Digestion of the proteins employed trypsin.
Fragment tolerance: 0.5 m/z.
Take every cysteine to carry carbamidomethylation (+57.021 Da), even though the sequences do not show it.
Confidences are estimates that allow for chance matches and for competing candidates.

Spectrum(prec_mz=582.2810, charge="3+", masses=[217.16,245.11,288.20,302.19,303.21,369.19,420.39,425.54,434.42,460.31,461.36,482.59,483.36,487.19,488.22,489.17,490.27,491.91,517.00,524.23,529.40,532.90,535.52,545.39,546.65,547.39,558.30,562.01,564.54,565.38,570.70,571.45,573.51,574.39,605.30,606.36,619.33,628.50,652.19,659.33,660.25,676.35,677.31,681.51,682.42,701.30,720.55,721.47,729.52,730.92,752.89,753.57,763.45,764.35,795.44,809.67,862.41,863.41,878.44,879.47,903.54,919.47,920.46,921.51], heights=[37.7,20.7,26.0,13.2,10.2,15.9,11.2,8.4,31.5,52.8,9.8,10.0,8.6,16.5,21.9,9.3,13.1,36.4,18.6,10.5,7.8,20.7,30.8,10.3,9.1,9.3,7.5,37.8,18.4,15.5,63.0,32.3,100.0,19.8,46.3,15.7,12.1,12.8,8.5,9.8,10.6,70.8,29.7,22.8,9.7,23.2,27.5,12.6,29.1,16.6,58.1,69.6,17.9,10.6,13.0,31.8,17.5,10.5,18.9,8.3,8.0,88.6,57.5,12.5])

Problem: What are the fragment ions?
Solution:
676.35 y6
570.70 b9++
605.30 y5
562.01 b9-H2O++
491.91 b7++
434.42 b6++
535.52 b8++
677.31 y6 M+1
729.52 b12++
288.20 y2
681.51 b5
532.90 y9++
878.44 y8
763.45 y7
730.92 y12++
606.36 y5 M+1
490.27 y4
628.50 b10++
764.35 y7 M+1
659.33 y6-NH3
879.47 y8 M+1

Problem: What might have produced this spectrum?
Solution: QRPLWWDSADSDIR, 99%

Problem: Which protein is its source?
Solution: Sulfatase N-terminal domain-containing protein (CHLRE_04g226050v5, A0A2K3DUM3), residues 230 to 243.

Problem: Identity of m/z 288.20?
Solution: Assignment for m/z 288.20: y2, i.e. the last 2 residues (IR), charge 1+.